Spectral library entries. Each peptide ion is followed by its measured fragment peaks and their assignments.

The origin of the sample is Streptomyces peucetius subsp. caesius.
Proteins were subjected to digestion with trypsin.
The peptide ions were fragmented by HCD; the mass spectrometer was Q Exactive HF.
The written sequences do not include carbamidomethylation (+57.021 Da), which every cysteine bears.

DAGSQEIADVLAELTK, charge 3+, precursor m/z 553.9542
129.103 191 y1-H2O
130.087 157 y1-NH3
141.066 160
147.113 254 y1
157.133 160 int IA-CO
159.076 613 a2
185.128 261 int IA
185.165 95 int VL-CO
187.072 520 b2
187.107 207 int DV-CO
197.129 98 int LT-H2O
198.088 65
201.087 239 int AE
213.161 65 int VL
215.103 81 int DV
215.140 160 int LT
216.100 155 a3
224.146 155
230.152 100 y2-H2O
240.098 54 int QE-H2O
241.083 109
243.135 81 int EI
244.094 144 b3
248.161 568 y2
255.108 83 int GSQ-H2O
258.109 230 int QE
273.119 74 int GSQ
286.106 57
286.141 109 int ADV
300.158 66 int IAD
301.502 80
313.116 73 b4-H2O
314.171 326 int EIA
328.190 57 int DVL
331.127 139 b4
345.142 56 int SQE
361.244 419 y3
371.193 67 int QEI
384.154 53
399.225 105 int IADV
402.164 142 int GSQE
415.223 95
427.257 70 int LAEL
441.176 142 b5-H2O
442.163 55 b5-NH3
459.185 122 b5
470.265 65
472.281 105 y4-H2O
473.201 72
490.287 305 y4
528.265 98
561.325 999 y5
570.215 208 b6-H2O
588.227 500 b6
599.302 57
656.398 60 y6-H2O
674.408 886 y6
683.301 81 b7-H2O
701.310 174 b7
773.483 237 y7
887.381 83 b9
888.515 291 y8
959.536 309 y9
961.537 74
Confidence in the match: 0.99

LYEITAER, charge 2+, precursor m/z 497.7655
70.066 287
72.081 80
84.081 38
86.097 373 imm L/I
110.072 67
112.087 247 imm R-NH3
115.087 37
116.071 39
120.081 997
129.103 53
136.076 392 imm Y
158.093 58 y1-NH3
175.119 748 y1
185.166 53
191.118 999
201.633 200
219.113 233
223.108 208
224.276 40
235.108 38
245.077 69
246.157 35
249.160 299 a2
251.103 45
263.103 137
266.154 193
277.156 72 b2
314.194 40
321.670 157
330.675 809
334.140 125
374.120 36
375.198 50 y3
379.677 38
385.230 111
388.189 205 b3-H2O
402.258 98
453.211 39
461.723 227
469.326 98
476.246 102 y4
479.720 59
480.222 61
488.240 49
488.734 51
503.295 38
504.246 38
514.275 96
531.298 61
589.330 135 y5
600.314 36
601.262 39
619.270 46
632.337 63
643.318 138
660.342 60
715.337 80
718.373 200 y6
745.418 78
758.344 297
775.368 65
819.363 47
837.374 108
881.440 44 y7
Confidence in the match: 0.99

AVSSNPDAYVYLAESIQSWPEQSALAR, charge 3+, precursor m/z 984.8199
213.088 33 int PD
214.157 28 int IQ-CO
216.099 38 int QS
224.545 35
227.102 61 int PE
242.150 38 int IQ
246.157 75 y2
258.145 54 b3
270.109 97
284.124 62 int PDA
289.115 48 int SSN
301.506 29
327.165 33 b4-H2O
329.185 29 int SIQ
355.162 54 int PEQ
359.240 51 y3
360.152 30
383.193 37
399.151 64
414.199 29
419.195 27
424.187 32
430.282 68 y4
436.235 47 y8(2+)
441.210 38 b5-H2O
442.199 28 b5-NH3
447.188 36 int PDAY
459.221 42 b5
517.311 66 y5
546.254 62 int PDAYV
584.271 51
623.268 30
640.812 40
645.370 115 y6
659.348 84
709.322 37 int PDAYVY
742.323 29
772.434 39
774.414 61 y7
822.397 37
853.443 34 y8-H2O
854.430 35 y8-NH3
871.464 999 y8
905.398 51 b9
935.502 70
986.483 47
987.442 36 b10-NH3
1004.466 85 b10
1022.485 27
1048.575 41
1057.545 227 y9
1091.510 34
1092.669 50
1144.576 345 y10
1167.529 82 b11
1234.642 62
1254.606 40 y11-H2O
1255.610 99 y11-NH3
1272.635 212 y11
1347.727 31
1385.715 44 y12
1472.737 47 y13
1473.765 35
1672.802 31
Confidence in the match: 0.99

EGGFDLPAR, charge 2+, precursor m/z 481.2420
70.066 70 imm P
72.081 49
84.045 75 imm E-H2O
84.082 20
86.097 154 imm L/I
102.055 94 a1
110.072 23
113.071 15
120.081 999 imm F
120.090 19
129.103 24
141.066 49
141.101 14 int PA-CO
157.133 15
158.092 22 y1-NH3
159.076 25 a2
169.061 155 b2-H2O
169.097 32 int PA
175.119 292 y1
177.103 258 int GF-CO
186.124 33
187.071 47 b2
193.098 133
198.087 76
199.180 15
200.181 15
201.123 16
205.098 58 int GF
224.155 62
226.081 23 b3-H2O
229.129 13 y2-NH3
244.093 51 b3
246.156 55 y2
263.103 83 int FD
292.165 85
295.102 13
301.517 30
320.124 143 int GFD
325.198 45 y3-H2O
326.183 98 y3-NH3
327.146 26
343.209 902 y3
343.245 15
343.259 16
345.156 241
363.166 23
373.151 94 b4-H2O
414.175 17
432.235 44
439.265 18 y4-NH3
442.173 61
456.220 23
456.293 501 y4
458.293 13
470.167 28
488.178 108 b5-H2O
553.307 41 y5-H2O
554.303 14
571.320 429 y5
644.317 84
718.387 35 y6
775.408 51 y7
832.434 23 y8
876.183 13
Confidence in the match: 0.99

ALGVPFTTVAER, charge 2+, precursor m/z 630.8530
91.446 31
102.055 34 imm E
102.273 38
105.066 44
110.072 69
115.086 39
120.081 113 imm F
129.102 364 int GV-CO
136.076 58
143.118 84 int LG-CO
145.061 28
155.082 40
157.097 37 int GV
157.134 315 a2
159.092 53
169.097 37
171.112 62 int LG
173.092 39
175.119 257 y1
181.060 31
183.149 33
185.129 374 b2
201.122 45 int TV
213.123 48
217.133 107 int PF-CO
225.690 55
226.117 44
228.134 50
239.179 26
242.150 514 b3
245.128 64 int PF
283.139 46
297.157 36
301.151 39
301.515 43
312.189 47
313.224 187 a4
316.173 29
341.217 53 b4
345.225 39
375.197 38 y3
451.740 76 y8-H2O(2+)
460.745 74 y8(2+)
473.276 30
621.349 59
623.748 29
627.300 30
655.335 31
676.359 117 y6
694.337 34
788.438 110
789.441 135
809.354 33
823.425 82 y7
845.461 158
846.467 260
847.460 83
902.464 36 y8-H2O
920.483 999 y8
959.552 41
1015.561 46
1016.567 105
1017.585 51
1076.569 54 y10
Confidence in the match: 0.99